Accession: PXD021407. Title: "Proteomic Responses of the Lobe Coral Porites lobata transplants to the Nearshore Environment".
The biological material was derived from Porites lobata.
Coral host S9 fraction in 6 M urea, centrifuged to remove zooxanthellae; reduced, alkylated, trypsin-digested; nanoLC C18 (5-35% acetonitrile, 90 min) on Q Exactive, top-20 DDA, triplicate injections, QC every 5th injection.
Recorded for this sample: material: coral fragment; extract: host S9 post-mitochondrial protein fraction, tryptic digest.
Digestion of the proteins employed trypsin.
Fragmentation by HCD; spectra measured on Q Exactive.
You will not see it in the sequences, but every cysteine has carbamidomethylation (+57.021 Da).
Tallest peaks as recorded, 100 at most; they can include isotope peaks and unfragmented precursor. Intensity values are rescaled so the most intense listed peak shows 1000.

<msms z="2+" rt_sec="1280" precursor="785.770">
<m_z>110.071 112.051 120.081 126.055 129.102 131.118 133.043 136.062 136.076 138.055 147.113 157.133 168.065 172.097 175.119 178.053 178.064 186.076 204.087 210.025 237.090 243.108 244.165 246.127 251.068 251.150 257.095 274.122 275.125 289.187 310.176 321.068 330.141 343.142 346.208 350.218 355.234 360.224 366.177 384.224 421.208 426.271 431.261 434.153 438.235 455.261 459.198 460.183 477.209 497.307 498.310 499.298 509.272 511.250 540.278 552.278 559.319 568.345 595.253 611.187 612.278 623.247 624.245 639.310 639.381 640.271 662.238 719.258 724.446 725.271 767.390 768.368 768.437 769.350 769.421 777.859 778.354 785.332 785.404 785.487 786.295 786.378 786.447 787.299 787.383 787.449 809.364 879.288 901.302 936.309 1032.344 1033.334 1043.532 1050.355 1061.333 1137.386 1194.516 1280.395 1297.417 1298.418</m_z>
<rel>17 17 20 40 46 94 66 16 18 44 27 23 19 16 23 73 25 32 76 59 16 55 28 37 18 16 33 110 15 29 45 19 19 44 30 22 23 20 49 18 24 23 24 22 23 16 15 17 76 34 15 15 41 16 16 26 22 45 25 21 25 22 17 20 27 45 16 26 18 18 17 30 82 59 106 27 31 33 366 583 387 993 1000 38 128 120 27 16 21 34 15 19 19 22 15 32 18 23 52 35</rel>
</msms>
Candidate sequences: {"ICCSNGCGHQCMS": 0.99}
Modifications: only the fixed ones | Elemental formula: C56H91N21O22S5 | Calculated mass: 1569.5251 Da | Matched intensity: 9% | Backbone bonds with an ion: 8 of 12 | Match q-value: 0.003 | Protein match: WAP domain-containing protein (PLOB_00020058, A0ABN8REZ8) | Protein positions: 280-292 | Measured neutral mass: 1569.525 Da | Termini: one end was not made by the enzyme | Order taken from the database: I1-C2, H9-C11, M12-S13
Annotation: 110.071 -> imm(H); 133.043 -> imm(C(cam)); 237.090 -> y2; 246.127 -> a2; 274.122 -> b2; 275.125 -> b2 M+1; 434.153 -> b3; 662.238 -> y5; 719.258 -> y6; 879.288 -> y7; 936.309 -> y8; 1032.344 -> y9-H2O; 1033.334 -> y9-NH3; 1050.355 -> y9; 1137.386 -> y10; 1280.395 -> y11-NH3; 1297.417 -> y11; 1298.418 -> y11 M+1